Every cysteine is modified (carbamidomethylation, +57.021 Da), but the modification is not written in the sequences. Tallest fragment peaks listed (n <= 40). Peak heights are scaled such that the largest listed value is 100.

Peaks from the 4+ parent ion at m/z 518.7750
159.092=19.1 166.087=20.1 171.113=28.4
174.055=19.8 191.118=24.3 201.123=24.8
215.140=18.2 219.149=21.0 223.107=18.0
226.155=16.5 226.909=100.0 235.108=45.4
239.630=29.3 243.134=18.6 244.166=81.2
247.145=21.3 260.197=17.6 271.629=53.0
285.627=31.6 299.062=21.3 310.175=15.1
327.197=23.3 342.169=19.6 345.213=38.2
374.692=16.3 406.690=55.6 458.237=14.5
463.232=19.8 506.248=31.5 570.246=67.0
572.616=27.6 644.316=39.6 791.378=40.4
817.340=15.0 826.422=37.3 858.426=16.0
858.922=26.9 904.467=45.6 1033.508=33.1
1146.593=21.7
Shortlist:
  M[Oxidation]REHLELFWSRVN[Deamidated]IPK [likely]
Assignments:
159.092 imm. W
226.155 y2-H2O
244.166 y2
285.627 b4^2+
342.169 b5^2+
406.690 b6^2+
458.237 SRVN[Deamidated] internal
463.232 b7^2+
506.248 b4-CH4SO
570.246 b4
572.616 b13^3+
858.426 b13^2+
858.922 b13^2+ isotope

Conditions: Enzyme used for proteolysis: trypsin. Tandem mass spectra were obtained on Orbitrap Exploris 480 by means of HCD fragmentation.